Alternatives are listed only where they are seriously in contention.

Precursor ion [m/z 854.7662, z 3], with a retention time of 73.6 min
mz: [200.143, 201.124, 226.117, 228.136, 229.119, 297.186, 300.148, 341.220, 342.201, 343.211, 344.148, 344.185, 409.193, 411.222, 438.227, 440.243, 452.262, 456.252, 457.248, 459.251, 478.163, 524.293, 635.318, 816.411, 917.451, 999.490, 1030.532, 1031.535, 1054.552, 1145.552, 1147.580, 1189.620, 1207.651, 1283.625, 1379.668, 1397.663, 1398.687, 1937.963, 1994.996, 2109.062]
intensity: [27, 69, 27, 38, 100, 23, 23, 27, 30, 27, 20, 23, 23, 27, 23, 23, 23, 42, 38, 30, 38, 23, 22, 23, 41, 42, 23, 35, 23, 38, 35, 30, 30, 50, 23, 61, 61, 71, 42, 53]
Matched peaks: y6 at 816.411, y7 +T at 917.451, y8 +L at 1030.532, y9 +D at 1145.552, b2 +ID at 229.119, b3 +L at 342.201, b4 +N at 456.252, y11-NH3 at 1379.668, b4-H2O at 438.227, a2 at 201.124, int LNL at 341.220
Peptide call: IDLNLGPTTIQNHDLTYMFLSR [90%]
Formula: C114H180N30O35S
Monoisotopic mass: 2561.2948 Da
Backbone bonds with an ion: 7 of 21
Species: Oncorhynchus mykiss
Neutral mass: 2561.277 Da
Order not fixed by the main ion series: I1-D2, L5-H13, Y17-R22

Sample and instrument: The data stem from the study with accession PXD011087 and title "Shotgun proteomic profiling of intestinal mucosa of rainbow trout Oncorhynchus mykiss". The sample material stems from Oncorhynchus mykiss. The sample: material: posterior intestinal mucosa; treatment: mock exposure (sterile tryptic soya broth); time: 3 days post exposure; extract: FASP tryptic digest. The digesting enzyme was trypsin. Mass spectrometer: TripleTOF 5600.